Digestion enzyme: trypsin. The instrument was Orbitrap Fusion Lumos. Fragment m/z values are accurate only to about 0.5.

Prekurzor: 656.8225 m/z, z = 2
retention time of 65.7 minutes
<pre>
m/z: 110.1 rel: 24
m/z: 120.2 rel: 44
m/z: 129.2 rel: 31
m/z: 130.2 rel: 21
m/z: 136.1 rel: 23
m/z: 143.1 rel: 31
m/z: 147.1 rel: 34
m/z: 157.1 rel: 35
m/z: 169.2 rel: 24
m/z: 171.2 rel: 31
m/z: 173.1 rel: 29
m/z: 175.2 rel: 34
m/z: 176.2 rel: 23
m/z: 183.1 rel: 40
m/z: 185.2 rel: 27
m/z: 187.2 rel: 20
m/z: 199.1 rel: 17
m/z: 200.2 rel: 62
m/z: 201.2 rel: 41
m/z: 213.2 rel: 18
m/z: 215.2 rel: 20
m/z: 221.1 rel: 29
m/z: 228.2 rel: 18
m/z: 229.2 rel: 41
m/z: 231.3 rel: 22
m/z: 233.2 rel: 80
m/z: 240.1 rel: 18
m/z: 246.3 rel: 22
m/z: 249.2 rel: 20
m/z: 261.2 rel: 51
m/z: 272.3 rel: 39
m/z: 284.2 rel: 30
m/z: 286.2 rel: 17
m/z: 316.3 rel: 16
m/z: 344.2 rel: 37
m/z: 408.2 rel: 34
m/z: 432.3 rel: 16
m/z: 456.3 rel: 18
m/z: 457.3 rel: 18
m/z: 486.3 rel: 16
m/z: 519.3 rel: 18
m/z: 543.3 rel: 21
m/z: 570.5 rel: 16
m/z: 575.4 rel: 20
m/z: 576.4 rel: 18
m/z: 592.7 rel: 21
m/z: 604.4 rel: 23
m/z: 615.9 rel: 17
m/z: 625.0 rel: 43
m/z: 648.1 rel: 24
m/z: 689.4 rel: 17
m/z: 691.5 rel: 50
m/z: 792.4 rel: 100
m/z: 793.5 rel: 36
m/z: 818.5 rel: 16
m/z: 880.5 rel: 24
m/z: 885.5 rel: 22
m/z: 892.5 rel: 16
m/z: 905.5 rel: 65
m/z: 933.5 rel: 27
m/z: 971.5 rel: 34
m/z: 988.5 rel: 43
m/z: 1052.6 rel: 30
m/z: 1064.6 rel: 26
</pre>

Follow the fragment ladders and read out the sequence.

From precursor m/z 656.8225 and charge 2+, the neutral mass comes to 1311.630 Da.

The y-ion series, read from the C-terminus, with a start of 19.018 (water plus a proton):
y1 175.2: +156.2 = R
y2 272.3: +97.1 = P
y4 457.3: +185.0 = a gap that may be A + N, or G + K/Q (this step gives no order)
y5 604.4: +147.1 = F
y6 691.5: +87.1 = S
y7 792.4: +100.9 = T
y8 905.5: +113.1 = L/I
y9 1052.6: +147.1 = perhaps F, or M(+15.99)
From the last y ion to the whole peptide (MH+): 260.0 = a gap that may be E + M, or F + L/I, or L/I + M(+15.99), or P + Y (this step gives no order)

b ladder (N-terminus first), start = proton (1.007):
b2 261.2: +260.2 = a gap that may be E + M, or F + L/I, or L/I + M(+15.99), or P + Y (this step gives no order)
b3 408.2: +147.0 = perhaps F, or M(+15.99)

Combined: {260.2}{147.0}LTSF{185.0}PR. These steps give only the mass of each gap. L = Leu or Ile.

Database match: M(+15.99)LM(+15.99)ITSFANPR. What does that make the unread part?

Gap 260.2 -> M(+15.99)L (260.119)
Gap 147.0 -> M(+15.99) (147.035)
Gap 185.0 -> AN (185.080)
The whole peptide comes to 1311.632 Da, against 1311.630 measured.

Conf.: 0.99
Identified fragments: imm F 120.2 | y1-H2O 157.1 | y1 175.2 | a2 233.2 | b2 261.2 | y2 272.3 | b3 408.2 | y4 457.3 | y5 604.4 | parent-H2O(2+) 648.1 | y6 691.5 | y7 792.4 | y7 M+1 793.5 | y8 905.5 | y9 1052.6